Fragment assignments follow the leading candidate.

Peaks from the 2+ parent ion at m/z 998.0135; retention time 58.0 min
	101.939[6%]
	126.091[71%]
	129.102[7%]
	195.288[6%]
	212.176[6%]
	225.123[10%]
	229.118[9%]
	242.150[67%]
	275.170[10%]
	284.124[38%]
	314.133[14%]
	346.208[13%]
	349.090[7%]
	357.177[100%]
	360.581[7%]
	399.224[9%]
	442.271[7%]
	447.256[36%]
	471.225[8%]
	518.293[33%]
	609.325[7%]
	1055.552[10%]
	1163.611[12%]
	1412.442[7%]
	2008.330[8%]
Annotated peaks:
  129.102 y1-H2O
  225.123 b2-NH3
  229.118 DI internal
  242.150 b2
  275.170 y3
  346.208 y4
  357.177 b3
  447.256 y5
  518.293 y6
  1055.552 y10
Matches:
1. (ac)-AKDINQEVYNFLATAGAK, good, 90%
Error: +0.8 ppm | Bond coverage: 7 of 17 | Protein match: Aconitate hydratase, mitochondrial (ACO2, Q99798) | Species: Homo sapiens | Order taken from the database: A1-K2, I4-V8, Y9-L12, G16-K18

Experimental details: Organism(s): Homo sapiens. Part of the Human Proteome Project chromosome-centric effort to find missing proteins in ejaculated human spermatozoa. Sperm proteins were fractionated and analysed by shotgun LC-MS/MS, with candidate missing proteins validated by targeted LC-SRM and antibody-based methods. Recorded for this sample: material: ejaculated spermatozoa. Proteolytic enzyme: trypsin. Fragmentation by HCD.